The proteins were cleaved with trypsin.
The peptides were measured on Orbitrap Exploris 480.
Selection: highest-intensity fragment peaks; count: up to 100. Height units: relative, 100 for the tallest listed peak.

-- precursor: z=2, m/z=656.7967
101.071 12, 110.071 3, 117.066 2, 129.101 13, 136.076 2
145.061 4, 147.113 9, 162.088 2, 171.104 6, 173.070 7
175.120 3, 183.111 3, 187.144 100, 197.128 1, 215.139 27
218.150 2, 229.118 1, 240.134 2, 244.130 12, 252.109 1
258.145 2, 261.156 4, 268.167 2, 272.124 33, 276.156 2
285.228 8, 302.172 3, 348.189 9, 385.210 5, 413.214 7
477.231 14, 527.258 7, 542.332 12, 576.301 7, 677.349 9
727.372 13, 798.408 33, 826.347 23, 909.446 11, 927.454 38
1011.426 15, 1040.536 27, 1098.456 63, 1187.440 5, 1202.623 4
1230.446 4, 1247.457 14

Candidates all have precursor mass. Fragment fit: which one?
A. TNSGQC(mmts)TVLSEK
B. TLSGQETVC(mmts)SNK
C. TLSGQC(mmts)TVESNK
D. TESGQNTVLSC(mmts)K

It's C: TLSGQC(mmts)TVESNK.

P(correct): 99%
Peak identities: 187.14 a2 | 1098.46 y10 | 215.14 b2 | 826.35 y7 | 1011.43 y9 | 477.23 y4 | 129.10 y1-H2O | 244.13 y2-NH3 | 101.07 imm(Q) | 677.35 y6 | 147.11 y1 | 348.19 y3 | 576.30 y5 | 261.16 y2 | 145.06 SG internal | 302.17 b3 | 240.13 LSG-H2O internal | 258.15 LSG internal | 117.07 SG-CO internal | 229.12 VE internal | 197.13 b2-H2O